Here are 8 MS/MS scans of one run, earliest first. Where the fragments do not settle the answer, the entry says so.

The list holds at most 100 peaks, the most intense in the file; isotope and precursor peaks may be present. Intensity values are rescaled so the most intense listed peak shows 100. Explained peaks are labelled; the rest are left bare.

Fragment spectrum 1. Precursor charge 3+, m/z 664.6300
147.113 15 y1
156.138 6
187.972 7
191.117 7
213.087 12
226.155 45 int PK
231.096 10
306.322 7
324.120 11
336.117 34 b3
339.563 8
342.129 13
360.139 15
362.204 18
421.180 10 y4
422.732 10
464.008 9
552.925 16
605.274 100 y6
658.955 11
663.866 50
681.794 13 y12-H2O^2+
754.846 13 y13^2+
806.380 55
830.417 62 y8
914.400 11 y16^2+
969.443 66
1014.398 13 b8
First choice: YGDFKENC[Carbamidomethyl]FPKPSGGC[Carbamidomethyl]K with an M+1 precursor
Estimated probability: 99%
Monoisotopic mass: 1989.8713 Da; Share of listed intensity explained: 49%

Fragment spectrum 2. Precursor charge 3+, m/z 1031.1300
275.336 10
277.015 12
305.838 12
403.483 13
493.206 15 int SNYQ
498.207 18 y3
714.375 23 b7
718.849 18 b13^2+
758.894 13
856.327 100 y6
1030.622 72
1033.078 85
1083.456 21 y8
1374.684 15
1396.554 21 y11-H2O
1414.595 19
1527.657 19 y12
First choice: TKADNAIATWSNYQIDN[Deamidated]TNINEDC[Carbamidomethyl]YR
Estimated probability: 30%
Close rivals: TKADNAIATWSNYQIDNTNINEDC[Carbamidomethyl]YR with an M+1 precursor - 20%
Deamidation and a 13C precursor both add about 1 Da.

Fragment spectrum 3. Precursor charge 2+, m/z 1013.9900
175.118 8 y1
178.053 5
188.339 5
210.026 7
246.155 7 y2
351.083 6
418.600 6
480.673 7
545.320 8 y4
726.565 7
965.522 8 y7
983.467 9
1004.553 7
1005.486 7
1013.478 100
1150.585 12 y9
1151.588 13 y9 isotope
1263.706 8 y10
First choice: AGENFDEIANKYEWLAR with an M+1 precursor
Estimated probability: 65%
Close rivals: AGENFDEIAN[Deamidated]KYEWLAR - 25%
Deamidation and a 13C precursor both add about 1 Da.

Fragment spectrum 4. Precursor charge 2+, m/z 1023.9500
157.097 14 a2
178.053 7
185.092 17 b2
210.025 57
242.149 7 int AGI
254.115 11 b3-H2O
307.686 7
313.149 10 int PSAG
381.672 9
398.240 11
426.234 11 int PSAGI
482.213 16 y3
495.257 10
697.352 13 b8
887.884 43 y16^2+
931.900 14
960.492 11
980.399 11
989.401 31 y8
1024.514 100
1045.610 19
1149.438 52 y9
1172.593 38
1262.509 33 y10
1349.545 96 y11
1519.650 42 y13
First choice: SPSPSAGISIC[Carbamidomethyl]TMSGMFC[Carbamidomethyl]R with an M+1 precursor
Estimated probability: 90%
Monoisotopic mass: 2044.8839 Da; Share of listed intensity explained: 57%

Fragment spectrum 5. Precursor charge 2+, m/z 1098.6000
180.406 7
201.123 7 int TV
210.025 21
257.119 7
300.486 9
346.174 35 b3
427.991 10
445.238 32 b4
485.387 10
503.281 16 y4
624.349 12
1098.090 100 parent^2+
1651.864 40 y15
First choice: TPFVVSGTVFKDLMAVDLQK with an M+1 precursor
Estimated probability: 60%

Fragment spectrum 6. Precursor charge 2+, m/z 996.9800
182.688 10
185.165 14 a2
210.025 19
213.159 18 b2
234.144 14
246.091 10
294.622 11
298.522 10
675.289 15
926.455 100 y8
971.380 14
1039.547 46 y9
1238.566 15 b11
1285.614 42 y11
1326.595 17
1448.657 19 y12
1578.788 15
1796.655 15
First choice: LVMEAYDMIATYSSLER with an M+1 precursor
Estimated probability: 90%
Monoisotopic mass: 1990.9380 Da; Share of listed intensity explained: 63%

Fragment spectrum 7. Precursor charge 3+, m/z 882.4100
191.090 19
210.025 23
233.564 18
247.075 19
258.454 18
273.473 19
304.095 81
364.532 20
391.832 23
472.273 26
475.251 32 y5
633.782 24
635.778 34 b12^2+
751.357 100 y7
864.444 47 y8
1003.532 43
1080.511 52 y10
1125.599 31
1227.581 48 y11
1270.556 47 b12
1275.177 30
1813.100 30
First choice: RYGAEGAESMFAFFSELFEGAAEK with an M+1 precursor
Estimated probability: 90%
Monoisotopic mass: 2643.1952 Da; Share of listed intensity explained: 46%

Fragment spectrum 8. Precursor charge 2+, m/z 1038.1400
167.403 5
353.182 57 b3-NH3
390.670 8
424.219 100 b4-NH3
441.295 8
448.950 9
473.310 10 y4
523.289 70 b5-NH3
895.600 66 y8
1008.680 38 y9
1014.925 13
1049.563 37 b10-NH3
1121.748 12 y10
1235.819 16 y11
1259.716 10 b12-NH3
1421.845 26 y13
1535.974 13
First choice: QIQAVLDANLLPVLINVLK with an M+1 precursor
Estimated probability: 60%
Close rivals: Q[Deamidated]IQAVLDANLLPVLINVLK - 25%
Deamidation and a 13C precursor both add about 1 Da.

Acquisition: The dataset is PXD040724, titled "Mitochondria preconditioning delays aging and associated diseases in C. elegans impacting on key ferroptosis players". Organism(s): Caenorhabditis elegans. About 4000 worms per sample lysed with a TissueLyser II, in-solution tryptic digestion, micro-SPE clean-up, LC-MS/MS on a Q Exactive. The sample: material: whole worms; extract: tryptic digest of worm lysate. Proteolytic enzyme: trypsin. Tandem mass spectra were obtained on Q Exactive.